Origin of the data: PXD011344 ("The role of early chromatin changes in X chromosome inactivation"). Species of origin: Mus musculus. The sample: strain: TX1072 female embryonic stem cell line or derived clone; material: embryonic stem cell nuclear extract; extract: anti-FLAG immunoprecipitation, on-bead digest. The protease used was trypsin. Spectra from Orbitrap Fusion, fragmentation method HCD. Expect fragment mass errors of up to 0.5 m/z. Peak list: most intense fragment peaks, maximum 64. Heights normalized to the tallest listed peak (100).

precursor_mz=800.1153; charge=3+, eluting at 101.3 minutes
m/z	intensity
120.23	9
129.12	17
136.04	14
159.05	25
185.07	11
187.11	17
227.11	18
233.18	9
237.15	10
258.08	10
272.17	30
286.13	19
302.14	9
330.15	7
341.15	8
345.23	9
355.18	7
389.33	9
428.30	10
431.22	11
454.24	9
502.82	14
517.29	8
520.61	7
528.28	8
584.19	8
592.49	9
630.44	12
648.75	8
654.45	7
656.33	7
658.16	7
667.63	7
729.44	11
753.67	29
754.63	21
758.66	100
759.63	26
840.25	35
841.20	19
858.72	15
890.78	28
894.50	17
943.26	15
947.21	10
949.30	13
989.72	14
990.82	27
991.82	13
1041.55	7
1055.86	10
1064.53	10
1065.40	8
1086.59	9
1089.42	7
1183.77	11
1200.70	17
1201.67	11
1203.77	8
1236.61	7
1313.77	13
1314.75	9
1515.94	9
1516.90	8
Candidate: SAIFSITYPSQDVFLVIKLEK [0.99]
PTMs: none; Monoisotopic mass: 2397.3195 Da; Mass error: +1.9 ppm; Share of listed intensity explained: 44%; Backbone bonds with an ion: 13 of 20; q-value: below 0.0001; Neutral mass: 2397.324 Da; Order taken from the database: S1-A2, P9-Q11, D12-V13, F14-L15, L19-K21
Ion assignments: immonium F at 120.23, y1-H2O at 129.12, immonium Y at 136.04, b2 at 159.05, y2-H2O at 258.08, b3 at 272.17, y3 at 389.33, y4 at 517.29, y5 at 630.44, y6 at 729.44, y13++ at 758.66, y14++ at 840.25, y15++ at 890.78, y16++ at 947.21, y8 at 989.72, y17++ at 990.82, y18++ at 1064.53, y10 at 1203.77, y13 at 1515.94, y13 13C at 1516.90